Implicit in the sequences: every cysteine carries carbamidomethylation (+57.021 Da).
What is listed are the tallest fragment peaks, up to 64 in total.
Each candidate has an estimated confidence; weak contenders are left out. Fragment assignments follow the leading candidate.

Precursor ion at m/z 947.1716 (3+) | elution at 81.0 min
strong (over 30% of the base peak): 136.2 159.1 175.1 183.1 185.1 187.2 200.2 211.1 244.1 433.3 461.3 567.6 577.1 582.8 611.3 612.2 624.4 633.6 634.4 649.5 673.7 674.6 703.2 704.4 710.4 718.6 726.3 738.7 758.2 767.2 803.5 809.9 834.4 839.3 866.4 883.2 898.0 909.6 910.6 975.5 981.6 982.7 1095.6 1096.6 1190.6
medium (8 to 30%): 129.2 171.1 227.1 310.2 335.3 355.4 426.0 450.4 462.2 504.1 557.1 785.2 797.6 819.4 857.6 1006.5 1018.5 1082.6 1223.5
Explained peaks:
y1 +R 175.1
y5 611.3
y6 +D 726.3
y8 +AI 910.6
y9 +A 981.6
y10 +N 1095.6
y13(2+) +PLV 703.2
y14(2+) +A 738.7
y22(2+) 1190.6
y25(3+) +PLH 909.6
b2 +LP 211.1
b4 +LH 461.3
b11(2+) 633.6
b13(2+) +VA 718.6
b14(2+) +P 767.2
a2 183.1
immonium W 159.1
b4 isotope 462.2
y5 isotope 612.2
y10 isotope 1096.6
Possible sequences:
- LPLHPPAHWDTVAPLVNAAIDHEAVR	high
PTMs: none
Precursor mass error: +0.0 ppm
Bonds covered: 13 of 25
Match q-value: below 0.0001

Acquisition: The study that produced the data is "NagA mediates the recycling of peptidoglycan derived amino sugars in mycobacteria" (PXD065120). The biological material was derived from Mycolicibacterium smegmatis. Sample details: material: whole cells; medium: Middlebrook 7H9; time: mid-exponential phase (OD600 0.8); genotype: wild type. Cleaved with trypsin. Instrument for these spectra: Orbitrap Fusion. Fragment masses are of low resolution, good to about 0.5 m/z.